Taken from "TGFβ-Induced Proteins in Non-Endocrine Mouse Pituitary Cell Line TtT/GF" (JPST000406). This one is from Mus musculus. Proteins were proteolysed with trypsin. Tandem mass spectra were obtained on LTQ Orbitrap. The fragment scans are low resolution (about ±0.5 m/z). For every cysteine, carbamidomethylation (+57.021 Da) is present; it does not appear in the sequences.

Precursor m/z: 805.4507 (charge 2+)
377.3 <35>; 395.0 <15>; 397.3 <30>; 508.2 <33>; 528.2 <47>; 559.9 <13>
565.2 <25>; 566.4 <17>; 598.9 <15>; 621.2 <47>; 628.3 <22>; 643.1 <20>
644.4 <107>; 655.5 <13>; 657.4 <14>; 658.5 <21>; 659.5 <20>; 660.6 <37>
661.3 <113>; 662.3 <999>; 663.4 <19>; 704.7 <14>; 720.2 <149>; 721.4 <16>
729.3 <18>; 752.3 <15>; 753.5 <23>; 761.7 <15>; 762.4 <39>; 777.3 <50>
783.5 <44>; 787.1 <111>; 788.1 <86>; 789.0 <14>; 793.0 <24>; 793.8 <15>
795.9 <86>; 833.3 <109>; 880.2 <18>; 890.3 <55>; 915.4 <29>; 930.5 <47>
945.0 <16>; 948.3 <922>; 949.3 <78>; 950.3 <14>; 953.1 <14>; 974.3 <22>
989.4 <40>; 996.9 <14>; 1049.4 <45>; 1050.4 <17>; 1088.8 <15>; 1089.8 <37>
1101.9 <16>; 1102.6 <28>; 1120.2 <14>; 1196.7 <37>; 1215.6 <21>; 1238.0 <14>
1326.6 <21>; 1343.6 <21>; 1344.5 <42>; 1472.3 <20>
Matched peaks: 565.2 [y(5)] | 662.3 [y(6)] | 777.3 [y(7)] | 890.3 [y(8)] | 989.4 [y(9)] | 1102.6 [y(10)] | 1215.6 [y(11)] | 1343.6 [y(12)] | 508.2 [b(4)] | 621.2 [b(5)] | 720.2 [b(6)] | 833.3 [b(7)] | 948.3 [b(8)] | 1344.5 [b(12)] | 644.4 [y(6)-H2O] | 930.5 [b(8)-H2O] | 663.4 [y(6) isotope] | 949.3 [b(8) isotope]
Best match: HEQILVLDPPSDLK[+6.0201]
Match confidence: firm
PTMs: a heavy SILAC label on K14; Formula: C66[13C]6H118N18O23; Calculated monoisotopic mass: 1608.8819 Da; Mass error: +3.1 ppm; Explained intensity: 68%; Protein: Vesicle-associated membrane protein-associated protein A (Vapa, Q9WV55); Protein positions: 11-24; Measured neutral mass: 1608.887 Da